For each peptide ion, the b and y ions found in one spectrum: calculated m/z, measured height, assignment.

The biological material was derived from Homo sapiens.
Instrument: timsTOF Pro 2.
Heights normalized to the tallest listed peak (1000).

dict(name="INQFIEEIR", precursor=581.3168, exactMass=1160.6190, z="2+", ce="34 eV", mzs=[356.193, 503.261, 546.288, 616.345, 659.372, 806.441, 874.430, 934.499, 1048.542], intensities=[449, 380, 326, 337, 502, 1000, 257, 300, 321], ion=["b(3)", "b(4)", "y(4)", "b(5)", "y(5)", "y(6)", "b(7)", "y(7)", "y(8)"])

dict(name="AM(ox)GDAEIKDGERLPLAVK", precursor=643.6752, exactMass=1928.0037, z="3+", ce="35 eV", mzs=[246.181, 491.806, 527.355, 613.367, 645.293, 669.909, 734.430, 769.949, 827.462, 842.422, 855.973, 982.604, 1097.631, 1225.726, 1402.663], intensities=[426, 226, 310, 348, 400, 432, 406, 1000, 329, 716, 684, 606, 536, 258, 277], ion=["y(2)", "y(9)^2", "y(5)", "y(11)^2", "b(12)^2", "y(12)^2", "y(13)^2", "y(14)^2", "y(15)^2", "b(16)^2", "y(16)^2", "y(9)", "y(10)", "y(11)", "b(13)"])

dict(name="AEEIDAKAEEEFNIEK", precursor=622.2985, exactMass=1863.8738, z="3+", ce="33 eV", mzs=[330.130, 618.809, 650.351, 654.328, 711.841, 757.373, 768.383, 779.393, 832.904, 908.436, 1037.479, 1108.516, 1236.611, 1422.675], intensities=[469, 1000, 844, 802, 521, 729, 854, 208, 688, 656, 625, 604, 115, 375], ion=["b(3)", "y(10)^2", "y(5)", "y(11)^2", "y(12)^2", "b(7)", "y(13)^2", "y(6)", "y(14)^2", "y(7)", "y(8)", "y(9)", "y(10)", "y(12)"])

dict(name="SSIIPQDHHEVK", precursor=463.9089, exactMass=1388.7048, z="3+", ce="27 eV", mzs=[246.181, 288.155, 495.244, 512.283, 551.786, 608.328, 649.342, 651.844, 764.369, 892.427, 989.480, 1102.564], intensities=[588, 281, 1000, 222, 961, 405, 562, 693, 444, 216, 301, 366], ion=["y(2)", "b(3)", "y(8)^2", "y(4)", "y(9)^2", "y(10)^2", "y(5)", "y(11)^2", "y(6)", "y(7)", "y(8)", "y(9)"])

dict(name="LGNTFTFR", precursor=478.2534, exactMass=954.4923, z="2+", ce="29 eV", mzs=[285.156, 322.187, 386.203, 423.235, 570.303, 671.351, 785.394, 842.416], intensities=[417, 380, 297, 417, 922, 323, 495, 1000], ion=["b(3)", "y(2)", "b(4)", "y(3)", "y(4)", "y(5)", "y(6)", "y(7)"])

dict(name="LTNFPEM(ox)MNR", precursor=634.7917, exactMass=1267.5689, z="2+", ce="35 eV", mzs=[329.182, 476.250, 567.238, 696.280, 793.333, 940.402, 1054.444], intensities=[896, 575, 552, 1000, 529, 563, 874], ion=["b(3)", "b(4)", "y(4)", "y(5)", "y(6)", "y(7)", "y(8)"])

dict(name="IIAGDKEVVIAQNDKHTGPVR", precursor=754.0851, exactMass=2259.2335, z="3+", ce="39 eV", mzs=[227.175, 364.203, 371.240, 428.262, 463.271, 470.261, 529.309, 598.356, 666.368, 668.360, 717.894, 727.398, 767.428, 794.463, 895.997, 909.490, 916.997, 925.535, 982.021, 1017.540, 1023.533, 1151.592, 1222.629, 1237.715, 1434.781], intensities=[563, 63, 451, 303, 1000, 331, 753, 599, 359, 486, 479, 416, 620, 380, 669, 549, 584, 486, 549, 676, 380, 387, 345, 465, 359], ion=["b(2)", "b(7)^2", "y(3)", "y(4)", "b(9)^2", "b(5)", "y(5)", "b(6)", "y(6)", "y(12)^2", "y(13)^2", "b(7)", "y(14)^2", "y(7)", "y(16)^2", "y(8)", "b(17)^2", "b(9)", "y(18)^2", "y(19)^2", "y(9)", "y(10)", "y(11)", "b(12)", "y(13)"])